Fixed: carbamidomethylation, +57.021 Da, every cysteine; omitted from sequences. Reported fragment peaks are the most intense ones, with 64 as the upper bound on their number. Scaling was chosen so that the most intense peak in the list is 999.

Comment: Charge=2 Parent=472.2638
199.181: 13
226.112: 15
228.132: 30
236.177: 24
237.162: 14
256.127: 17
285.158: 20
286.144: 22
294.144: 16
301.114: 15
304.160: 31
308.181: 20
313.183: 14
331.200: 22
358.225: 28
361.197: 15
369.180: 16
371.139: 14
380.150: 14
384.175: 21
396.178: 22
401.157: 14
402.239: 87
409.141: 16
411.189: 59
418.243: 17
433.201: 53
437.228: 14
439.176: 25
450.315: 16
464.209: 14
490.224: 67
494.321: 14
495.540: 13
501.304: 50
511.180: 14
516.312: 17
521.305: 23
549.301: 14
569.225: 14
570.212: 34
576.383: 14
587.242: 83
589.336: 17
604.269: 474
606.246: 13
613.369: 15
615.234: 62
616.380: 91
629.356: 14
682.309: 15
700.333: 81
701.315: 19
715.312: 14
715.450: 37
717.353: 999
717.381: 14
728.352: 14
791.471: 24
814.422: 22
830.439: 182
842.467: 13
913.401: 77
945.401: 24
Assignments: 304.160 y2 +ER, 433.201 y3 +E, 490.224 y4 +G, 604.269 y5 +N, 717.353 y6 +L, 830.439 y7 +L, 587.242 y5-NH3, 700.333 y6-NH3, 199.181 a2, 228.132 internal LN, 285.158 internal LNG, 301.114 internal NGE
Likeliest peptide: LLLNGEER (confidence 99%)
PTMs: none | Elemental formula: C40H70N12O14 | Monoisotopic mass: 942.5134 Da | Error: -0.4 ppm | Bond coverage: 6 of 7 | Protein match: ThiaminS ubiquitin-like sulfur carrier protein ThiS (thiS, A0A0H3C965) | Location: 3-10 | Species: Caulobacter vibrioides | Measured neutral mass: 942.513 Da | Residues whose order the peaks leave open: E7-R8

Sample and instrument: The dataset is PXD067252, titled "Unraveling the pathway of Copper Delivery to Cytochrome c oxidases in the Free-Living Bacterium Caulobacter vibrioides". Species sampled: Caulobacter vibrioides NA1000. Sample conditions: strain: NA1000; material: whole cells. Digestion enzyme: trypsin. MS used: timsTOF Pro.